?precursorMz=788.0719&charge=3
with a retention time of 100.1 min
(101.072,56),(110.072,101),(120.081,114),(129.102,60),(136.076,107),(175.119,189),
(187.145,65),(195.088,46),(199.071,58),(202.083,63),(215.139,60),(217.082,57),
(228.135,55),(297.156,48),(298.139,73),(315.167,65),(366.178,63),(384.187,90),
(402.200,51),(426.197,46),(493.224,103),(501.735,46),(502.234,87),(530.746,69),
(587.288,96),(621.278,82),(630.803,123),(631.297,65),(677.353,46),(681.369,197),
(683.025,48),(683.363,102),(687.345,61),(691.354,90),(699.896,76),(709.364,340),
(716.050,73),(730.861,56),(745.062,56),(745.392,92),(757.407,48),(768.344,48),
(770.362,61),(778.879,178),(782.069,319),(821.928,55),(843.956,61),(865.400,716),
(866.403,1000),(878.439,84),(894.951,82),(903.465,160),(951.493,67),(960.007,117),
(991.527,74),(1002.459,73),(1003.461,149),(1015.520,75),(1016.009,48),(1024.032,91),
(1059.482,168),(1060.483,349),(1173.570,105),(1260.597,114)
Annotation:
* 175.119 = y1
* 699.896 = y11 2+
* 757.407 = y12 2+
* 821.928 = y13 2+
* 903.465 = y14 2+
* 960.007 = y15 2+
* 1024.032 = y16 2+
* 683.025 = y16 3+
* 716.050 = y17 3+
* 745.062 = y18 3+
* 217.082 = b2
* 894.951 = y14-NH3 2+
* 951.493 = y15-NH3 2+
* 1015.520 = y16-NH3 2+
* 199.071 = b2-H2O
* 298.139 = b3-H2O
* 426.197 = b4-H2O
* 782.069 = p-H2O 3+
* 297.156 = int SVQ-H2O
* 315.167 = int SVQ
* 101.072 = imm Q
* 136.076 = imm Y
* 683.363 = y16 3+ isotope
* 745.392 = y18 3+ isotope
Top hit: ESVQLYEDEVRELEQALRR 90%
Bonds covered: 9 of 18 | Protein match: Synemin (Synm, Q70IV5) | Measured neutral mass: 2361.194 Da | Residues whose order the peaks leave open: E9-R18

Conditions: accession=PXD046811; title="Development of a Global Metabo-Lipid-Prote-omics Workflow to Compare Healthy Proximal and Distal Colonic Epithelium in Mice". The biological material was derived from Mus musculus. Proximal and distal colonic epithelium of healthy wild-type mice were compared using a combined metabolomics, lipidomics and proteomics workflow. Each colon region was sampled from four mice in three biopsies each. The proteomics data are label-free. Digested with trypsin. Run on Q Exactive HF-X, fragmented with HCD.